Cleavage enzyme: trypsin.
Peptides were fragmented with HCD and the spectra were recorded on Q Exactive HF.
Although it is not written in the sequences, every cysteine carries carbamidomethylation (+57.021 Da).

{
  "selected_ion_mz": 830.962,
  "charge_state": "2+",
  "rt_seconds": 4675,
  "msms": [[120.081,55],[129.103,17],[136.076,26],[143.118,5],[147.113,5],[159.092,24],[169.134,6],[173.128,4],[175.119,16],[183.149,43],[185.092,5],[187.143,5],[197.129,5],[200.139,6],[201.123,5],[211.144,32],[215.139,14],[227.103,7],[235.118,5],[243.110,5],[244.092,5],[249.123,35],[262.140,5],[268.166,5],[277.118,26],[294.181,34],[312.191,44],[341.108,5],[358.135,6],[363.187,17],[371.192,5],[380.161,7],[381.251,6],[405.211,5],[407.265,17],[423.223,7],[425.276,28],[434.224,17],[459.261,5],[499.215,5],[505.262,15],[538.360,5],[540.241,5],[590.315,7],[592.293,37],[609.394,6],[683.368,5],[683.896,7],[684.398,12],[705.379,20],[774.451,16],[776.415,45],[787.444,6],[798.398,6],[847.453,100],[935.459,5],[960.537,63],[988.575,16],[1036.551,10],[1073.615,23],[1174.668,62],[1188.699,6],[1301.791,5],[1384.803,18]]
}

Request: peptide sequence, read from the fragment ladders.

Precursor at m/z 830.962 and 2+, hence neutral mass 1659.909 Da.

Reading from the C-terminal end, the y series starts at water plus a proton (19.018):
y1 147.113: +128.095 = K
y2 262.140: +115.027 = D
y3 363.187: +101.047 = T
y4 434.224: +71.037 = A
y5 505.262: +71.038 = A
y6 592.293: +87.031 = S
y7 705.379: +113.086 = L/I
y8 776.415: +71.036 = A
y9 847.453: +71.038 = A
y10 960.537: +113.084 = L/I
y11 1073.615: +113.078 = L/I
y12 1174.668: +101.053 = T
y14 1384.803: +210.135 = tentatively L/I + P, order unknown
Step from the final y ion to the whole peptide (MH+): 276.11 = tentatively E + F, order unknown

That gives (276.11 Da)(210.135 Da)TLLAALSAATDK; these steps do not settle the rest. L is written for L/I.

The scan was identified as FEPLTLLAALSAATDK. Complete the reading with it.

The gap of 276.11 is FE, calculated 276.111.
The gap of 210.135 is PL, calculated 210.137.
Calculated mass 1659.908 Da; observed 1659.909 Da.

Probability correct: 99%
Marked peaks: y1 147.11 | y2 262.14 | y3 363.19 | y4 434.22 | y5 505.26 | y6 592.29 | y7 705.38 | y8 776.42 | y9 847.45 | y10 960.54 | y11 1073.62 | y12 1174.67 | y14 1384.80 | b2 277.12 | y1-H2O 129.10 | y14-H2O(2+) 683.90 | y14-NH3(2+) 684.40 | a2 249.12 | int(LS-CO) 173.13 | int(PL-CO) 183.15 | int(LT-CO) 187.14 | int(LT-H2O) 197.13 | int(LS) 201.12 | int(PL) 211.14 | int(LT) 215.14 | int(EP) 227.10 | int(PLT-H2O) 294.18 | int(PLT) 312.19 | int(PLTL) 425.28 | int(PLTLL) 538.36 | int(PLTLLA) 609.39 | immonium F 120.08